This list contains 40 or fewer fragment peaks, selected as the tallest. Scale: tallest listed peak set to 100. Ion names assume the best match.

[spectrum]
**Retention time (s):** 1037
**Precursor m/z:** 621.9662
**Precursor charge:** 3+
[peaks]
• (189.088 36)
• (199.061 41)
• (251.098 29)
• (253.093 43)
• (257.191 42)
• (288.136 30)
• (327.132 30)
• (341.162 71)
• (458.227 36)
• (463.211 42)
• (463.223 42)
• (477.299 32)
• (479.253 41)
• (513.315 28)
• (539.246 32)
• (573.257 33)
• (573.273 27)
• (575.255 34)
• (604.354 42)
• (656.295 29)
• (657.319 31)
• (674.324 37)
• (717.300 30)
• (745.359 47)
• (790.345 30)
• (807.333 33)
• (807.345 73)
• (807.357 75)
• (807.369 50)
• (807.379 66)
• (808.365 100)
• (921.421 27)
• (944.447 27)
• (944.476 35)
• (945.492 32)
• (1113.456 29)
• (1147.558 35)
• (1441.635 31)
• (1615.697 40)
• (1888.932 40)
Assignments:
mz,ion
463.211,y4
807.345,y7
288.136,b2
458.227,b4
573.273,b5
674.324,b6
745.359,b7
944.447,b9
573.257,y5-H2O
790.345,y7-NH3
341.162,b3-H2O
656.295,b6-H2O
Candidates, best first:
  WTAVDTAAQISEQKSND, probability 0.99
Mods: none | Bonds covered: 8 of 16 | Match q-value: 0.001 | Protein: HLA class I histocompatibility antigen, alpha chain E (HLA-E, P13747) | Position in protein: 154-170 | Species: Homo sapiens | Measured neutral mass: 1862.877 Da

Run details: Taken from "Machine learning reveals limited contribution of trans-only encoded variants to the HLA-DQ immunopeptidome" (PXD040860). Sample from Homo sapiens. Sample details: run type: fraction series; strain: IHW09013; material: HLA-homozygous B lymphoblastoid cells; medium: RPMI with 15% fetal bovine serum and sodium pyruvate; extract: HLA-DQ-bound peptides (SPVL3 antibody affinity eluate); fraction: RP-HPLC fraction 19. Digestion enzyme: none used. Instrument | TripleTOF 5600.